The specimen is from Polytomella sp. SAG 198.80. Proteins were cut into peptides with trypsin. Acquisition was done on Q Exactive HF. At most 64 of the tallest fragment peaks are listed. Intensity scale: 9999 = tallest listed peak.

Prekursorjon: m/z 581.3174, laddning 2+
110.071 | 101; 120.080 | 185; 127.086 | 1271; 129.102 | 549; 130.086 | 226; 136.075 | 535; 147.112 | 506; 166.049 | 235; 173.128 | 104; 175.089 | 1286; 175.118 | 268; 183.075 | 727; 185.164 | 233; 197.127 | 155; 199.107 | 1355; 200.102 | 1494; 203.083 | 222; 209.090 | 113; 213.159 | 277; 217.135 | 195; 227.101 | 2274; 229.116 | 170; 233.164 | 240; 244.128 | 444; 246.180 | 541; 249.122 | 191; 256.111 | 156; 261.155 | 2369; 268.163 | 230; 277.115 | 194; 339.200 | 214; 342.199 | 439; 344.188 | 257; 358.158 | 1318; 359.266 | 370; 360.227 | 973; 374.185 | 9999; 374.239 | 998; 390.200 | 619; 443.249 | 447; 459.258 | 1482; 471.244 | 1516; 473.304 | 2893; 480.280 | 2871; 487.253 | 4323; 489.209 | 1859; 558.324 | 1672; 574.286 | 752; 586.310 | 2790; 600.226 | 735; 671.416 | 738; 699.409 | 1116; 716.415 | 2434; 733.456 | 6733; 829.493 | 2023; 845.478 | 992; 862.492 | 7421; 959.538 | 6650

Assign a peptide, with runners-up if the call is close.
AMPEFIVINK
Confidence: 0.99
Alternative assignments: none close

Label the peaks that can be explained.
147.112 -> y1+ +K | 261.155 -> y2+ +N | 374.239 -> y3+ +I | 473.304 -> y4+ +V | 733.456 -> y6+ +FI | 862.492 -> y7+ +E | 959.538 -> y8+ +P | 480.280 -> y8++ | 203.083 -> b2+ +AM | 129.102 -> y1-H2O+ | 130.086 -> y1-NH3+ | 244.128 -> y2-NH3+ | 845.478 -> y7-NH3+ | 175.089 -> a2+ | 185.164 -> internal IV-CO | 199.107 -> internal PE-CO | 209.090 -> internal PE-H2O | 213.159 -> internal IV | 227.101 -> internal PE | 249.122 -> internal EF-CO | 277.115 -> internal EF | 360.227 -> internal FIV | 390.200 -> internal EFI | 487.253 -> internal PEFI | 120.080 -> immonium F

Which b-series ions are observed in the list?
b2.

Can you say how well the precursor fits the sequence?
The expected m/z is 581.3205, making the error -5.3 ppm.

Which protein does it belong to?
Uncharacterized protein (PPAR00522_LOCUS380, A0A7S0UM43, Polytomella parva), residues 160 to 169.

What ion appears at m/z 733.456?
m/z: 733.456 | Ion: y6+ | Description: the last 6 residues (FIVINK), charge 1+